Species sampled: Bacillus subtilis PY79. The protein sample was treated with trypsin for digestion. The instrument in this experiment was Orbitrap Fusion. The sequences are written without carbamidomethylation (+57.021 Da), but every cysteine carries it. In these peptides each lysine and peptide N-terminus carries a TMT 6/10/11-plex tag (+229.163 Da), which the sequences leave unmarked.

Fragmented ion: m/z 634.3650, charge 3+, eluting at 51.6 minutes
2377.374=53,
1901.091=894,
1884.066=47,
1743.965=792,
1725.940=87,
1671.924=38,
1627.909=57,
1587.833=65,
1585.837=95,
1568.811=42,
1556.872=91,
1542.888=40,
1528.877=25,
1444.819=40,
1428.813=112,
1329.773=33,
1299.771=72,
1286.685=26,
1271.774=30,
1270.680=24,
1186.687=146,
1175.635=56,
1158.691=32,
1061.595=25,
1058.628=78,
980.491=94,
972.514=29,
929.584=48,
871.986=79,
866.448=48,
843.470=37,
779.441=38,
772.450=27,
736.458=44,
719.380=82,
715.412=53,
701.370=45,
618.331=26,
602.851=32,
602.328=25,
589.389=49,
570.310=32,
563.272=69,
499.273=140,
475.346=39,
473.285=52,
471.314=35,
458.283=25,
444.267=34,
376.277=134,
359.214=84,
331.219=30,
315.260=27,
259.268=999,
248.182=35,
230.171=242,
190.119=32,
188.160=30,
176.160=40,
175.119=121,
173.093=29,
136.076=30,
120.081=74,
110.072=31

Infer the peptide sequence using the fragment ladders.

The precursor at m/z 634.3650 with charge 3+ has a neutral mass of 1900.073 Da.

y series | from C-terminus | start H2O + H+ (19.018):
y1 175.119: +156.101 = R
y 473.285: +298.166 = a stretch that the mass alone does not identify
y 602.328: +129.043 = E
y 715.412: +113.084 = L/I
y 843.470: +128.058 = Q
y 972.514: +129.044 = E
y 1329.773: +357.259 = K(+229.16)
y 1542.888: +213.115 = a gap that fits G + R, or N + V (order open)
Final y -> MH+: 358.19 = E with the terminal +229.16

The b series goes from the N-terminus, and its starting value is a proton (1.007):
b1 359.214: +358.207 = E with the terminal +229.16
b2 458.283: +99.069 = V
b4 929.584: +471.301 = a gap that fits K(+229.16) + N (order open)
b5 1058.628: +129.044 = E
b6 1186.687: +128.059 = Q
b7 1299.771: +113.084 = L/I
b8 1428.813: +129.042 = E
b9 1556.872: +128.059 = Q
b10 1627.909: +71.037 = A
The last b ion falls 255.16 short of MH+ minus water, which corresponds to a gap that fits R + V (order open)

Across the two ladders, b 458.283 to the complement of y 1329.773: 114.03 = N
Across the two ladders, b 1627.909 to the complement of y 175.119: 99.06 = V

Matched to EVNKEQIEQAVR, 1900.078 Da calc. Telling L from I takes more than these masses.

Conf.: near certain, 99%
Peak annotations: y1 = 175.119, cleaved tag = 230.171, a1 = 331.219, b1 = 359.214, b2 = 458.283, y4 = 473.285, y5 = 602.328, y6 = 715.412, y7 = 843.470, b4 = 929.584, y8 = 972.514, b5 = 1058.628, a6 = 1158.691, b6 = 1186.687, a7 = 1271.774, b7 = 1299.771, y9 = 1329.773, b8 = 1428.813, a9 = 1528.877, y11 = 1542.888, b9 = 1556.872, b10 = 1627.909, precursor = 1901.091